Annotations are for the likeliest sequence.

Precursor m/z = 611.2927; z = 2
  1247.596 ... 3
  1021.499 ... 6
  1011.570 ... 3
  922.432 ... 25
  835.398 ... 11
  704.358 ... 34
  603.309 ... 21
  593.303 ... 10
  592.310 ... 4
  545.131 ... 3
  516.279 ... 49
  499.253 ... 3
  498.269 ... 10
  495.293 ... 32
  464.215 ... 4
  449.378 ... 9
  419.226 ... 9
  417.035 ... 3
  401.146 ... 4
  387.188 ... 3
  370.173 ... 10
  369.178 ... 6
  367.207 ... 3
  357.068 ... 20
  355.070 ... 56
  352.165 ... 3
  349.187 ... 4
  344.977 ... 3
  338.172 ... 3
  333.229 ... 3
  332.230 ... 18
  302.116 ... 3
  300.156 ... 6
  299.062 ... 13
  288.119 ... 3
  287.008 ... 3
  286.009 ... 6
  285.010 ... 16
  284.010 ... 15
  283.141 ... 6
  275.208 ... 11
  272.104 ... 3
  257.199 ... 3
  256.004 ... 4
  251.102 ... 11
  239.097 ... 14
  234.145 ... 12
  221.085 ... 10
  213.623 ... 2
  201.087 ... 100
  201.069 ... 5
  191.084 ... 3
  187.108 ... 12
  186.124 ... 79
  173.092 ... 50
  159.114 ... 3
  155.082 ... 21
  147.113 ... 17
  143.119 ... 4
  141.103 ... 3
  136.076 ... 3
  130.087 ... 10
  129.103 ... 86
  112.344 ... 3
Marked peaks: 147.113 y1; 234.145 y2; 419.226 y4; 516.279 y5; 603.309 y6; 704.358 y7; 835.398 y8; 922.432 y9; 1021.499 y10; 201.087 b2; 300.156 b3; 387.188 b4; 129.103 y1-H2O; 130.087 y1-NH3; 498.269 y5-H2O; 499.253 y5-NH3; 369.178 b4-H2O; 173.092 a2; 155.082 internal PG; 159.114 internal VS-CO; 187.108 internal VS; 283.141 internal PGQ; 370.173 internal SPGQ
Top hit: AEVSMTSPGQSK, high
Modifications: none
Matched intensity: 56%
Protein: Dual specificity tyrosine-phosphorylation-regulated kinase 4 (DYRK4, Q9NR20)
Position in protein: 495-506
Taxon: Homo sapiens
Order not fixed by the main ion series: A1-E2, G9-Q10

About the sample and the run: The sample under study is from Homo sapiens. The data were collected using HCD fragmentation.